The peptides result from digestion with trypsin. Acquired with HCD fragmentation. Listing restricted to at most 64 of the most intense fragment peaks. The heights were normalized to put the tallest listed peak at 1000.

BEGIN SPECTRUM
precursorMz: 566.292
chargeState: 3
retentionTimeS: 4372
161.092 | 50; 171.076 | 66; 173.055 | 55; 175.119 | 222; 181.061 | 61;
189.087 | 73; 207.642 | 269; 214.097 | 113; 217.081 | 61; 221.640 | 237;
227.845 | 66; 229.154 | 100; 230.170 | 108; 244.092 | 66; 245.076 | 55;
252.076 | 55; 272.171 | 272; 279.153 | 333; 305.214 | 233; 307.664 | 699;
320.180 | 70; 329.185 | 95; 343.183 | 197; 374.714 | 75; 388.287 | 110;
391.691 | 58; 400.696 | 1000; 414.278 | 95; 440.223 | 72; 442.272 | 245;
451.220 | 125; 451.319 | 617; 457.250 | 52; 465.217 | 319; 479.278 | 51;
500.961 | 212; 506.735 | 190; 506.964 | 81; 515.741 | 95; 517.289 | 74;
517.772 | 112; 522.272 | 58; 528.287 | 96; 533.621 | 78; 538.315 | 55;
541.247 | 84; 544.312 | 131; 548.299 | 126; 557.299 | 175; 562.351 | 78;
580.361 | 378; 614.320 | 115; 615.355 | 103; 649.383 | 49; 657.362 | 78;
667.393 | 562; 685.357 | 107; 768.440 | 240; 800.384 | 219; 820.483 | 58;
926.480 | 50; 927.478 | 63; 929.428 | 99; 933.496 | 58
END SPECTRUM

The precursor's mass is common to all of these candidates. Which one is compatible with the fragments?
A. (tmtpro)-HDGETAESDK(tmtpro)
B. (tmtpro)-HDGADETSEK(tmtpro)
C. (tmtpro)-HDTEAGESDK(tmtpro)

B fits best. How many b and y ions does each candidate match? 7 for A, 17 for B and 5 for C.

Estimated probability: 0.99
Peak identities: [(451.319, "y1"), (580.361, "y2"), (667.393, "y3"), (768.440, "y4"), (442.272, "b1"), (221.640, "b1 2+"), (557.299, "b2"), (279.153, "b2 2+"), (614.320, "b3"), (307.664, "b3 2+"), (685.357, "b4"), (343.183, "b4 2+"), (800.384, "b5"), (400.696, "b5 2+"), (929.428, "b6"), (465.217, "b6 2+"), (515.741, "b7 2+"), (562.351, "y2-H2O"), (649.383, "y3-H2O"), (391.691, "b5-H2O 2+"), (506.735, "b7-H2O 2+"), (414.278, "a1"), (657.362, "a4"), (161.092, "int TS-CO"), (171.076, "int TS-H2O"), (173.055, "int DG"), (189.087, "int TS"), (217.081, "int SE"), (244.092, "int DGA"), (245.076, "int DE"), (305.214, "cleaved tag")]